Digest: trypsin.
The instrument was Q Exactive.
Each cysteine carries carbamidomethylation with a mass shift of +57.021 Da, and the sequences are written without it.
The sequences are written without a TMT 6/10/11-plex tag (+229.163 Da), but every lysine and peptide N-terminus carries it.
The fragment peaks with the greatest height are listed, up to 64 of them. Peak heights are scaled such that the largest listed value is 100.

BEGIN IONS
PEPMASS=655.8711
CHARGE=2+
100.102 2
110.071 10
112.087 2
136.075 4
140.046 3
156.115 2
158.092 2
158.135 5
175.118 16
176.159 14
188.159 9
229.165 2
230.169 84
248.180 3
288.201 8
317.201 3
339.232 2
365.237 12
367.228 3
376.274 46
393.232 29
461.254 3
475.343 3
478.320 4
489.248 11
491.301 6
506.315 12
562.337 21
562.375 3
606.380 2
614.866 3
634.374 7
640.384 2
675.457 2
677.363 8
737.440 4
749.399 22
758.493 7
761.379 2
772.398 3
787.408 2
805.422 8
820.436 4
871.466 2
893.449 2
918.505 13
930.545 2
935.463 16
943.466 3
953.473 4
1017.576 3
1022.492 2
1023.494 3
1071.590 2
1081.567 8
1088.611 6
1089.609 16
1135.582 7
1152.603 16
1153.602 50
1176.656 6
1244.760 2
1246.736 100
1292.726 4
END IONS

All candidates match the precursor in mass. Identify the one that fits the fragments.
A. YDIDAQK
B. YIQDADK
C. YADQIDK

(B)
Tally of matched b and y ions: 4 for A, 12 for B and 6 for C.

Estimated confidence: 0.99
Peak labels: imm. Y at 136.075, intact tag at 230.169, a1 at 365.237, y1 at 376.274, b1 at 393.232, a2 at 478.320, y2 at 491.301, b2 at 506.315, y3 at 562.337, a3 at 606.380, b3 at 634.374, y4 at 677.363, b4 at 749.399, y5-H2O at 787.408, y5 at 805.422, b5 at 820.436, y6 at 918.505, b6 at 935.463